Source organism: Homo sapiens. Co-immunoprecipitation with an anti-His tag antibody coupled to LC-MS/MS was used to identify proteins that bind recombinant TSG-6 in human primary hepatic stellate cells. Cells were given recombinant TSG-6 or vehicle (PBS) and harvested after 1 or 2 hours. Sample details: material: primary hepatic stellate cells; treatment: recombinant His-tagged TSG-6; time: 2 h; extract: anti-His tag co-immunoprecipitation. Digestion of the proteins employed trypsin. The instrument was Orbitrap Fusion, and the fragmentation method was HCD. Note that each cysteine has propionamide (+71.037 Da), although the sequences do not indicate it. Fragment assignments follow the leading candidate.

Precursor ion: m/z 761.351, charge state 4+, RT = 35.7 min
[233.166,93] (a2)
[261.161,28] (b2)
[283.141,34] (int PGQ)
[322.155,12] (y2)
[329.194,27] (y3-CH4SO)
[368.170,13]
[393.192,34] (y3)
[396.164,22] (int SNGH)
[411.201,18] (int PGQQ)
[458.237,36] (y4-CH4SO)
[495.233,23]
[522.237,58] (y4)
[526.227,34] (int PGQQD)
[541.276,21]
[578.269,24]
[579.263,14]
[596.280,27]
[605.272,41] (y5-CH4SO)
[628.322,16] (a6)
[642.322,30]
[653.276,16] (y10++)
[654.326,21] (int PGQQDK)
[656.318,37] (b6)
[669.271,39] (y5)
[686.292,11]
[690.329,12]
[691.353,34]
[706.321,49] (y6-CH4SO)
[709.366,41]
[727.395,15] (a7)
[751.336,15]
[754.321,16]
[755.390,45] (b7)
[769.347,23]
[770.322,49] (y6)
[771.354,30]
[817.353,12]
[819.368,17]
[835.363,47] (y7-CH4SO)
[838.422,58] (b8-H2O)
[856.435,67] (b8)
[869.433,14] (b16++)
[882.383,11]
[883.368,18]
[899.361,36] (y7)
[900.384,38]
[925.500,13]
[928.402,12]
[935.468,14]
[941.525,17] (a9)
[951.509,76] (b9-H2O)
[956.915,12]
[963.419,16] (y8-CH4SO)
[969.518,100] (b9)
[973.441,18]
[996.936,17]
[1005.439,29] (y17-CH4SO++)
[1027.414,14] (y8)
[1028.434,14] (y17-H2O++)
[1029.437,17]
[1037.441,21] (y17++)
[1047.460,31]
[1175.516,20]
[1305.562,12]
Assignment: FLSNGHVTIPGQQDKDMFQETM(+15.99)EAM(+15.99)R
Match confidence: probable
Modifications: oxidation on M22 and oxidation on M25
Formula: C128H200N36O44S3
Bonds covered: 13 of 25
From protein: Myosin-9 (MYH9, P35579)
Species: Homo sapiens
Neutral mass: 3041.375 Da